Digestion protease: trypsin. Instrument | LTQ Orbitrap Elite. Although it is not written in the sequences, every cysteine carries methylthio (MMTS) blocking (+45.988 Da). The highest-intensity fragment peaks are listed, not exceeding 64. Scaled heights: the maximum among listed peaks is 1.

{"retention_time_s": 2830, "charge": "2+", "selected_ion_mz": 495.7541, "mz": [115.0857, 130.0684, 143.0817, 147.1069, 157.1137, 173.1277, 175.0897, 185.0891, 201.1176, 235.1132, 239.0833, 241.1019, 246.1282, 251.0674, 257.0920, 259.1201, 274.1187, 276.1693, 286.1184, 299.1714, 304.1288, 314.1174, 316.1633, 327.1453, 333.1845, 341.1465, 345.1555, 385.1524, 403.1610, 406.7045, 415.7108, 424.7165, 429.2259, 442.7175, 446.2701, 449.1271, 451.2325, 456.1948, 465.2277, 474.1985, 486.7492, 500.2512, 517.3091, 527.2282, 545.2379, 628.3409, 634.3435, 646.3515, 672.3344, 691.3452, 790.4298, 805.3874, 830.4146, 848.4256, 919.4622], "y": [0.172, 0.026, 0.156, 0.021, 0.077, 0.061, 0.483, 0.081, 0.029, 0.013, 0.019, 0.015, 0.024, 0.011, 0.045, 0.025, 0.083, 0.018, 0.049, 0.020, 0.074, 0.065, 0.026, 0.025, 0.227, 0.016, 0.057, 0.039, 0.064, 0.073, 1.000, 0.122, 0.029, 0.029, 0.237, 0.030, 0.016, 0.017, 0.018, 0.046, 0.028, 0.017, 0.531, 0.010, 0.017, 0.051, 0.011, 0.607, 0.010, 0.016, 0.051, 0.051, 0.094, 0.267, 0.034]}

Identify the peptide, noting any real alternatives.
AAW[Oxidation]EALGTR
Probability correct: 0.90

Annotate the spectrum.
a2 (115.09); b2 (143.08); internal-AW[Oxidation] (274.12); y2 (276.17); y3-NH3 (316.16); b3-H2O (327.15); y3 (333.18); b3 (345.16); internal-AW[Oxidation]E-H2O (385.15); internal-AW[Oxidation]E (403.16); y7-H2O^2+ (415.71); y7^2+ (424.72); y4 (446.27); y8-H2O^2+ (451.23); b4 (474.20); precursor-H2O^2+ (486.75); y5 (517.31); b5-H2O (527.23); b5 (545.24); y6-H2O (628.34); y6 (646.35); y7-H2O (830.41); y7 (848.43); y8 (919.46)

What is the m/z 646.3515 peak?
The ion y6 gives the peak at m/z 646.3515; it corresponds to the last 6 residues (EALGTR), charge 1+.

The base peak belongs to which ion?
m/z 415.7108 is y7-H2O^2+: the last 7 residues (WEALGTR), charge 2+ after loss of water.

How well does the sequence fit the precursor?
theoretical_mz=495.7538; error=+0.6 ppm.

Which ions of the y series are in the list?
y2, y3, y4, y5, y6, y7 and y8.